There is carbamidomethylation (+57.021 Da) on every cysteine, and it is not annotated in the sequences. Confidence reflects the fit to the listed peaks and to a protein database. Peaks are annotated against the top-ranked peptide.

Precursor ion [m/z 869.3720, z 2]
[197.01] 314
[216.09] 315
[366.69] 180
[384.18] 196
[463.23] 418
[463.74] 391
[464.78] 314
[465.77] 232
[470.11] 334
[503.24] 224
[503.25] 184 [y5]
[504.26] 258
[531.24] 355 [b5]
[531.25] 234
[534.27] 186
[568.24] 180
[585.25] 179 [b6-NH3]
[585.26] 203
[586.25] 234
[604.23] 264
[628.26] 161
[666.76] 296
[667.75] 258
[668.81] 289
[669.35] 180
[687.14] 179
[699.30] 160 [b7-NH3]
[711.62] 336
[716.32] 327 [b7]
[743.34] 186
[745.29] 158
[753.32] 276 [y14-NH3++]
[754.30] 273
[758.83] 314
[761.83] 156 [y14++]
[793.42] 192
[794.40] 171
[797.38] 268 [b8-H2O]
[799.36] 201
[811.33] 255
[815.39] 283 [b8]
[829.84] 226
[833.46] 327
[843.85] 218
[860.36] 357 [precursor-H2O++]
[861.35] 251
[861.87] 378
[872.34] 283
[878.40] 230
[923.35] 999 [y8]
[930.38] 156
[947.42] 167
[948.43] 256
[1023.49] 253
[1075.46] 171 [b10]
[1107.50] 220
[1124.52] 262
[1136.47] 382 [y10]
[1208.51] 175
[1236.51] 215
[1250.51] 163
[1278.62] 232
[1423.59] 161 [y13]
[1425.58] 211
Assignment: NTVDTANVMECGPSDK (almost certain, 99%)
Formula: C68H112N20O29S2 | Theoretical neutral mass: 1736.7345 Da | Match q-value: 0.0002 | Source protein: 4-hydroxybutyrate--CoA ligase 2 (NEF87_001966, A0ABY6HQH4) | Organism: Candidatus Lokiarchaeum | Precursor neutral mass: 1736.729 Da | Order not fixed by the main ion series: N1-T2, D4-T5, M9-E10, G12-K16

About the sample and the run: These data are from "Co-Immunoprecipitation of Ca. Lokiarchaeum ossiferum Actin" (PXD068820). Sample species: Candidatus Lokiarchaeum ossiferum. Sample details: material: formaldehyde-crosslinked cell lysate; treatment: IgG beads (control); extract: immunoprecipitation, on-bead digest. The digesting enzyme was trypsin. The instrument used was timsTOF HT.